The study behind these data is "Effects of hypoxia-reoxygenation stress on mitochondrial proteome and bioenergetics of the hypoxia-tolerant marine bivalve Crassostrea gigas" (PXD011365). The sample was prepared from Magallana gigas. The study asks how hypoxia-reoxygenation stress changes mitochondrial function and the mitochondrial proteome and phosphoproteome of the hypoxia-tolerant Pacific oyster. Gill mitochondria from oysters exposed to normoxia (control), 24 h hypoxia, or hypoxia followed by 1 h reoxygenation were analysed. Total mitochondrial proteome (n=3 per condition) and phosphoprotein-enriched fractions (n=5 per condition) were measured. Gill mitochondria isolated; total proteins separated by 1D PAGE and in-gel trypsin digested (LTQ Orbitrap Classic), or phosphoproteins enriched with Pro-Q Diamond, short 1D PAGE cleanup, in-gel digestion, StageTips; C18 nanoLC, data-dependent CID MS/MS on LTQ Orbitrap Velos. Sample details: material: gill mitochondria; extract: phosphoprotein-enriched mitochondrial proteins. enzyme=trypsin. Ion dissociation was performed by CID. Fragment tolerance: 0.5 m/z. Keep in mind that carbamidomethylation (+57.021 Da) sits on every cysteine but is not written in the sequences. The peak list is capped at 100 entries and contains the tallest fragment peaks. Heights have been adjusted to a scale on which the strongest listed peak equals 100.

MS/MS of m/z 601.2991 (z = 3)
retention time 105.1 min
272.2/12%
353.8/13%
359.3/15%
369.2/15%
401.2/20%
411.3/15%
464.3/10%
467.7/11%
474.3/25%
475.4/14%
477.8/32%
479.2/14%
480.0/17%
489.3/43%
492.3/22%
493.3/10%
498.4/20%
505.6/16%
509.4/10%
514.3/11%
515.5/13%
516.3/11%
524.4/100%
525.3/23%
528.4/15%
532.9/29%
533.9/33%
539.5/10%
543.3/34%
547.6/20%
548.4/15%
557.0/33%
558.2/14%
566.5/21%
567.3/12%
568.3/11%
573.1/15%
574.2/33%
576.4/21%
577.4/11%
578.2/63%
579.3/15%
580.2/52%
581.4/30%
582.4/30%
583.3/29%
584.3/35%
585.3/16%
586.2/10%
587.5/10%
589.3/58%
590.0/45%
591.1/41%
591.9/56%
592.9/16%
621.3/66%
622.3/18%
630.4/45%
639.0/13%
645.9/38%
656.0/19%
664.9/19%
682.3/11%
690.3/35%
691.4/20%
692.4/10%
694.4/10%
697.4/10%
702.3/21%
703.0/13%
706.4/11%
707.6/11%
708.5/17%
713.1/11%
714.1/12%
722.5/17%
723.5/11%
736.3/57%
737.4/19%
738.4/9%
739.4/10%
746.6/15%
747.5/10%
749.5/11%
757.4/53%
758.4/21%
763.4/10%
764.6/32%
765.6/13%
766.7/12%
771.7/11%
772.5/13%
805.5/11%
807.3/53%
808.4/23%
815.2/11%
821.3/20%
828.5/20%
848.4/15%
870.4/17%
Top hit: KIDSVFGTM(+15.99)ADFDALR 99%
PTMs: oxidation on M9; Molecular formula: C79H124N20O26S; Calculated mass: 1800.8716 Da; Precursor error: +2.1 ppm; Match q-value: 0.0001; Protein match: Neutral and basic amino acid transport protein rBAT (CGI_10016534, K1Q253); Protein positions: 176-191; Protein's organism: Magallana gigas; Neutral mass: 1800.875 Da; Order not shown by the fragments: K1-V5, A14-R16
Assigned peaks:
y3	359.3
y4	474.3
y8++	477.8
b9++	498.4
y9++	528.4
b10++	533.9
b5	543.3
y10++	557.0
y5	621.3
y5 isotope	622.3
y11++	630.4
b12++	664.9
b6	690.3
b6 isotope	691.4
b13++	722.5
y6	736.3
y6 isotope	737.4
y7	807.3
y7 isotope	808.4
b8	848.4